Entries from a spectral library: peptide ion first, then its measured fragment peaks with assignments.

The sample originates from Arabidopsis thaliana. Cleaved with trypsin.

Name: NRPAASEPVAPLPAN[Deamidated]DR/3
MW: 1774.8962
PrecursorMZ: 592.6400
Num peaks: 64
169.096 75 PA internal
169.133 128 PV-CO internal
175.118 131 y1
183.148 190 PL-CO internal
197.128 113 PV internal
199.071 26
211.143 131 PL internal
227.102 32 EP internal
254.125 24 b2-NH3
266.114 21
268.165 100 PVA internal
271.150 68 b2
282.181 27 APL internal
287.134 191 y5 2+
290.145 504 y2
314.134 24 SEP internal
343.676 22 y6 2+
351.201 20
354.675 88 b7-H2O 2+
355.069 46
363.680 69 b7 2+
387.162 19 y3-H2O
392.203 90 y7 2+
403.201 84 b8-H2O 2+
405.173 117 y3
412.206 338 b8 2+
427.721 94 y8 2+
439.235 21
447.742 40
461.741 81 b9 2+
476.212 43 y4
488.253 20 b10-H2O 2+
497.259 69 b10 2+
500.253 54
510.277 108 b5
525.781 66 y10 2+
545.786 40 b11 2+
553.265 41 PAASEP internal
555.256 29 y5-H2O
556.235 31 y5-NH3
558.792 34
573.263 733 y5
579.297 48 b6-H2O
597.309 94 b6
598.320 18
629.322 35
630.307 28
686.347 78 y6
698.356 95 a7
708.344 44 b7-H2O
709.334 31
726.353 999 b7
766.371 19 y7-NH3
783.399 866 y7
789.357 67
797.391 27
854.437 293 y8
894.479 153 a9
922.474 258 b9
953.505 31 y9
965.517 143 a10
993.511 405 b10
1050.560 37 y10
1203.651 32 b12
Confidence: 0.99

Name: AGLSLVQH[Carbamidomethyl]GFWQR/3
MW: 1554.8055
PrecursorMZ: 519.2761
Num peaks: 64
149.044 12
167.055 58
167.092 44
169.133 39
171.112 16 GL internal
173.128 80 LS-CO internal
175.118 65 y1
185.164 22 LV-CO internal
197.128 27
201.123 89 LS internal
213.160 12 LV internal
228.134 23 VQ internal
239.094 24
240.133 13 GLS-H2O internal
242.149 58 b3
258.145 29 GLS internal
268.202 12
271.165 19
281.050 17
296.196 20
299.061 305
300.191 25 SLV internal
303.178 24 y2
311.170 47 b4-H2O
329.182 30 b4
344.975 30
351.201 20
353.218 22
359.027 47
396.259 14
414.266 14
415.035 80
422.215 17 VQH[Carbamidomethyl] internal
444.217 167 y6 2+
489.254 31 y3
490.242 14
490.727 16
499.240 94
499.734 155 y7-NH3 2+
508.246 92 y7 2+
513.271 28 precursor-H2O 3+
540.260 19
557.779 314 y8 2+
594.333 26
605.807 17 y9-NH3 2+
614.321 337 y9 2+
622.328 26
636.319 25 y4
648.834 48 y10-H2O 2+
649.327 86 y10-NH3 2+
657.837 999 y10 2+
662.827 27
679.351 16
693.345 254 y5
714.378 120 y11 2+
733.887 19 y12-H2O 2+
734.384 34
742.889 260 y12 2+
826.417 19
887.423 192 y6
998.457 22 y7-NH3
1012.491 13
1015.483 125 y7
1114.550 36 y8
Confidence: 0.90